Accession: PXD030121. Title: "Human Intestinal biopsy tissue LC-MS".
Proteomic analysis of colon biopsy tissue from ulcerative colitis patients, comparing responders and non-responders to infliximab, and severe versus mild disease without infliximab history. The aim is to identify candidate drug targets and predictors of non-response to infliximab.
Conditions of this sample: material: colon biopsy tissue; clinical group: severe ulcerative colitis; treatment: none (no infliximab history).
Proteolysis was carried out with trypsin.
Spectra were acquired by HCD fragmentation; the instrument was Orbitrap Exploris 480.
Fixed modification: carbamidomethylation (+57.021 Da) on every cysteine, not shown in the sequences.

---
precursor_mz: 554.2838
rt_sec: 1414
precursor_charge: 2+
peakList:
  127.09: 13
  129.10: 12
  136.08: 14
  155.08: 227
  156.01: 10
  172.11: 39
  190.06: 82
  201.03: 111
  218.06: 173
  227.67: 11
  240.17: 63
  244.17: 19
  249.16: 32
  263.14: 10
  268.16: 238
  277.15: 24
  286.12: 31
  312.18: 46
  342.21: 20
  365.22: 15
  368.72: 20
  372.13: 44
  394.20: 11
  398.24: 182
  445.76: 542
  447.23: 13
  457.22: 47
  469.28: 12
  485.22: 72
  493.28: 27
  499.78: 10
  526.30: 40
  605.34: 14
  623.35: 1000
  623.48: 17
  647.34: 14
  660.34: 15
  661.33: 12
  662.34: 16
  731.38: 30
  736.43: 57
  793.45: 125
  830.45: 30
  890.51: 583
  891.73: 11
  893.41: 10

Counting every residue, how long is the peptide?
Residues: 12.

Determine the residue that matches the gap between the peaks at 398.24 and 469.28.
The separation is 71.04, consistent with alanine (A) at residue mass 71.04.

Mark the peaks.
623.35 [y7], 890.51 [y10], 445.76 [y10²⁺], 268.16 [internal-PGL], 155.08 [internal-PG], 398.24 [y4], 218.06 [b2], 793.45 [y9], 190.06 [a2], 485.22 [b5], 736.43 [y8], 457.22 [a5], 312.18 [y7²⁺], 372.13 [b4], 526.30 [y6], 493.28 [internal-PGLPGA], 368.72 [y8²⁺], 244.17 [y2], 365.22 [internal-PGLP], 127.09 [internal-PG-CO], 129.10 [y1-H2O], 469.28 [y5]

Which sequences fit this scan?
GCPGLPGAPGPK
Posterior probability: 99%
Other candidates: nothing close

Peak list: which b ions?
b2, b4 and b5.

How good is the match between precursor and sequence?
The error is -1.1 ppm, given a calculated m/z of 554.2844.

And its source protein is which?
Ficolin-1 (FCN1, O00602), residues 52 to 63 (shared; other genes: 1).